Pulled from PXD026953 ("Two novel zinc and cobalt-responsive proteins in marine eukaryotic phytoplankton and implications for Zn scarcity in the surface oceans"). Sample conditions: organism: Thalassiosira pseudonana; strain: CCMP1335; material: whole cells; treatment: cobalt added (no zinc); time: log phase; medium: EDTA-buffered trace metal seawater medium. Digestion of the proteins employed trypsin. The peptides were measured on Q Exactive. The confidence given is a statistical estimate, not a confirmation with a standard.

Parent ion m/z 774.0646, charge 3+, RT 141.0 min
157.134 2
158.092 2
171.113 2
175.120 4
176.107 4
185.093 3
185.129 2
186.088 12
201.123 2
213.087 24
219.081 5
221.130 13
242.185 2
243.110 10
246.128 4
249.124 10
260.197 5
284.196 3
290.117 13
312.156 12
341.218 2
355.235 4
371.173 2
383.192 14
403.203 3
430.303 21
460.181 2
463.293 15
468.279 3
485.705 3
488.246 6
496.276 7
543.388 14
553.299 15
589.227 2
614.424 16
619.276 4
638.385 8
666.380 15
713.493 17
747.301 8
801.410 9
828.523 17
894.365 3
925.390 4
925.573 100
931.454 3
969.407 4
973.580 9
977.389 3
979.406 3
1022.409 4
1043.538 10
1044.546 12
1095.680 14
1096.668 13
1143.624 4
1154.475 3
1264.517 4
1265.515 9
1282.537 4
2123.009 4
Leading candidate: FTDGGEGTFGANAGLPDVALGLLK [0.99]
Calculated mass: 2319.1747 Da | Precursor error: -1.2 ppm | Backbone bonds with an ion: 11 of 23 | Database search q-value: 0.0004 | From protein: Ascorbate peroxidase (THAPSDRAFT_38724, B8CFA9) | Residues: 51-74 | Observed mass: 2319.172 Da
Identified fragments:
mz,ion
157.134,int AL-28
158.092,int AN-28
171.113,int GL
185.093,int PD-28
185.129,int AL
186.088,int AN
213.087,int PD
221.130,a2
242.185,y2-18
243.110,int GAN
249.124,b2
260.197,y2
284.196,int VAL
312.156,int PDV
341.218,int VALG
355.235,int ALGL
383.192,int GLPD
430.303,y4
460.181,b5-18
463.293,y9^2
496.276,int PDVAL
543.388,y5
553.299,int PDVALG
589.227,b6-18
614.424,y6
713.493,y7
747.301,b8-18
828.523,y8
894.365,b9-18
925.573,y9
1095.680,y11
1154.475,b12
1264.517,b14-18
1265.515,b14-17
1282.537,b14